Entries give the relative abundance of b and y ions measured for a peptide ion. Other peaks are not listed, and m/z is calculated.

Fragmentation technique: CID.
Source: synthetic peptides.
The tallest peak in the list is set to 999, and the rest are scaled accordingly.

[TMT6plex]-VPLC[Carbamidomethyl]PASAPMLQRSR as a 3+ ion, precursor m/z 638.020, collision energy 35
329.239: 140 b1
330.201: 30 y5^2
444.248: 60 y7^2
479.766: 70 y8^2
523.282: 30 y9^2
539.375: 80 b3
607.327: 100 y11^2
659.395: 10 y5
687.342: 60 y12^2
699.406: 170 b4
743.885: 20 y13^2
790.435: 10 y6
792.411: 999 y14^2
825.955: 30 b13^2
867.496: 10 b6
869.471: 60 b14^2
887.488: 50 y7
954.528: 20 b7
958.525: 30 y8
1025.565: 30 b8
1045.557: 20 y9
1116.594: 10 y10

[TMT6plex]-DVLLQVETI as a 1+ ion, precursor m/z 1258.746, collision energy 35
444.266: 150 b2
557.350: 380 b3
670.434: 480 b4
798.492: 999 b5
897.561: 809 b6
914.556: 10 y8
1026.603: 879 b7
1127.651: 519 b8

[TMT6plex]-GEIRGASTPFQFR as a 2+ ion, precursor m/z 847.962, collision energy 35
287.192: 23 b1
322.187: 23 y2
416.234: 221 b2
450.246: 35 y3
501.283: 58 b8^2
529.318: 93 b3
549.809: 12 b9^2
583.807: 46 y10^2
597.314: 23 y4
623.343: 163 b10^2
640.349: 999 y11^2
685.419: 163 b4
687.372: 500 b11^2
694.367: 209 y5
704.870: 23 y12^2
742.441: 46 b5
760.907: 302 b12^2
795.415: 163 y6
813.478: 35 b6
882.447: 81 y7
900.510: 35 b7
953.484: 70 y8
1001.558: 93 b8
1010.505: 465 y9
1245.679: 58 b10
1279.691: 81 y11
1373.737: 93 b11
1520.806: 244 b12